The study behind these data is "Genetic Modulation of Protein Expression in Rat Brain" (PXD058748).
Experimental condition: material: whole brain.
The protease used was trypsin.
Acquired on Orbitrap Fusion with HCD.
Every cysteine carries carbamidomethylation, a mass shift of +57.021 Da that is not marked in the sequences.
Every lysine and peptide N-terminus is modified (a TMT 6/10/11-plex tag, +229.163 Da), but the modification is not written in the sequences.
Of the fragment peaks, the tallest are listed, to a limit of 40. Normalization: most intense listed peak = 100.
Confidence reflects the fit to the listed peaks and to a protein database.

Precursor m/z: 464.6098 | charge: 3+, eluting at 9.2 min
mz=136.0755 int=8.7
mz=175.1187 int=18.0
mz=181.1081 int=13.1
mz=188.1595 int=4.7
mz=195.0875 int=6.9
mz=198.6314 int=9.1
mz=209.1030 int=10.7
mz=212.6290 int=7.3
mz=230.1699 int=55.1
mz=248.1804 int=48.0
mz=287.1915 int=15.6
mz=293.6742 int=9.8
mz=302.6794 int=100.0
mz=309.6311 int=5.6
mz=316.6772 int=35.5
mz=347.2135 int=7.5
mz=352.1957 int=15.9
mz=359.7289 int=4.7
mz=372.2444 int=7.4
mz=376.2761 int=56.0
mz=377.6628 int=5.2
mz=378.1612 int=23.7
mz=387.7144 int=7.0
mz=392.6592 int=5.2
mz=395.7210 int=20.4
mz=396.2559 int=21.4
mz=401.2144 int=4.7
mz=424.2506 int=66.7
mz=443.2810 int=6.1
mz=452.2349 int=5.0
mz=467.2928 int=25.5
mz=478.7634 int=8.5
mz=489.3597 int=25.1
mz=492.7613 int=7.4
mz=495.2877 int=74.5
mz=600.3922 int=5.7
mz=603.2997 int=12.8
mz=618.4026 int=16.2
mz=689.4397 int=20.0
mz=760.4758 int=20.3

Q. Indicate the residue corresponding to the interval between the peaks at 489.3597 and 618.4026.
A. The match is glutamate (E): gap 129.0429, residue mass 129.0426.

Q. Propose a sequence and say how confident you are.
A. GHAHAAEIK 0.99

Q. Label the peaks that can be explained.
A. 495.2877: b3; 424.2506: b2; 376.2761: y1; 230.1699: tag ion; 316.6772: b4 2+; 467.2928: a3; 489.3597: y2; 396.2559: a2; 760.4758: y5; 689.4397: y4; 618.4026: y3; 352.1957: b5 2+; 287.1915: b1; 181.1081: int. HA-CO; 209.1030: int. HA; 212.6290: b2 2+; 387.7144: b6 2+; 600.3922: y3-H2O; 452.2349: b7 2+

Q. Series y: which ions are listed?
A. y1, y2, y3, y4 and y5.

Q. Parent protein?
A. Triple functional domain protein (Trio, F1M0Z1), residues 1210 to 1218.

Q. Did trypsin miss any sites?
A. The peptide contains none.

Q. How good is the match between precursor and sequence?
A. The m/z should be 464.6102 in theory, so the error is -0.8 ppm.